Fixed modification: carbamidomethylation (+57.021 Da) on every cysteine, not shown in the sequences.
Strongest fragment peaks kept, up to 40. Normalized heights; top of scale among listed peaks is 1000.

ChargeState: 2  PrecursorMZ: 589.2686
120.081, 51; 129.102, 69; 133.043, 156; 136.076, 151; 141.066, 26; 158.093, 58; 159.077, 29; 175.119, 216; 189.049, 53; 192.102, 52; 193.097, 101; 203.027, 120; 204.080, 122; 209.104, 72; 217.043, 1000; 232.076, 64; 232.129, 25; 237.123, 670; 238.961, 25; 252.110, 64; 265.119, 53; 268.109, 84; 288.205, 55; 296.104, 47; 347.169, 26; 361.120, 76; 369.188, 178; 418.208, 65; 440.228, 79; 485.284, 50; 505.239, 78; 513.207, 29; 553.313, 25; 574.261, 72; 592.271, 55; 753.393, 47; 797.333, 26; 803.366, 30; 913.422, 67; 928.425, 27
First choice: TYCAEIAHNV
Confidence in the match: very likely
Could also be: nothing close
Elemental formula: C50H76N14O17S | Monoisotopic mass: 1176.5234 Da | Precursor error: -0.6 ppm | Cleavages seen: 6 of 9 | Protein's organism: Arabidopsis thaliana | Termini: one end was not made by the enzyme
Matched peaks:
* 237.123 = a2
* 369.188 = y3
* 133.043 = immonium C(cam)
* 136.076 = immonium Y
* 440.228 = y4
* 361.120 = int CAE
* 913.422 = y8
* 265.119 = b2
* 753.393 = y7
* 553.313 = y5
* 232.129 = y2

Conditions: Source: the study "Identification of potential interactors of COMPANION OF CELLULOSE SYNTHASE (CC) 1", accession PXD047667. Sample source (organism): Arabidopsis thaliana. Conditions of this sample: material: seedlings; time: 10 days growth; medium: liquid half-strength Murashige and Skoog with 1% sucrose; extract: microsomal fraction, anti-GFP immunoprecipitation. For digestion, trypsin was used. Mass spectrometer: Q Exactive HF. Fragmentation method: HCD.